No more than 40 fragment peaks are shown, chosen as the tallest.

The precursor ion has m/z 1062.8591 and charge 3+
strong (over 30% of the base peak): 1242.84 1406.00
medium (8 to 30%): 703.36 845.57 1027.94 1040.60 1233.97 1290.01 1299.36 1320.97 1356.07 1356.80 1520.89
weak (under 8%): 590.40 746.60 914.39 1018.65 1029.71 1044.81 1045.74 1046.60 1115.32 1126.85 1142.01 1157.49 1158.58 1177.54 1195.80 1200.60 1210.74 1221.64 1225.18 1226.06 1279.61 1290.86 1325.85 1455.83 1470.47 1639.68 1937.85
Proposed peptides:
* AVAGGYAIPAFNFNTMEQM(ox)QAIVQAAVETK, probability 45%
* AVAGGYAIPAFNFNTM(ox)EQMQAIVQAAVETK, probability 45%
Measured neutral mass: 3185.555 Da
Fragment annotation, assuming the first: b7 590.40, b8 703.36, y7 746.60, y8 845.57, b11 1018.65, y18++ 1027.94, y10 1029.71, b21++ 1115.32, y20++ 1158.58, y22-H2O++ or y22-NH3++ 1233.97, y22++ 1242.84, b13 1279.61, y23++ 1299.36, b25++ 1320.97, y24-H2O++ 1325.85, b26++ 1356.07, b27++ 1406.00, b28++ 1470.47, b29++ 1520.89

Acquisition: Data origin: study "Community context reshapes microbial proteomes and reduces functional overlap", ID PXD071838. Seven gut bacterial species were grown in YCFA medium with wheat straw fiber or fructose as single cultures, pairwise cultures and four-member consortia to test how community partners reshape each species' proteome. Cell pellets and culture supernatants were profiled by GeLC-MS/MS or fractionated shotgun proteomics. Pellets sonicated, supernatant proteins enriched with StrataClean beads; SDS-PAGE lanes cut and in-gel digested (pairwise pellets: S-Trap plus basic pH RP fractionation). C18 nanoLC 100 min gradient, CID on LTQ Orbitrap, Orbitrap Velos Pro or Orbitrap Elite. The protease here was trypsin. Spectra were acquired by CID fragmentation. Fragment tolerance: 0.5 m/z.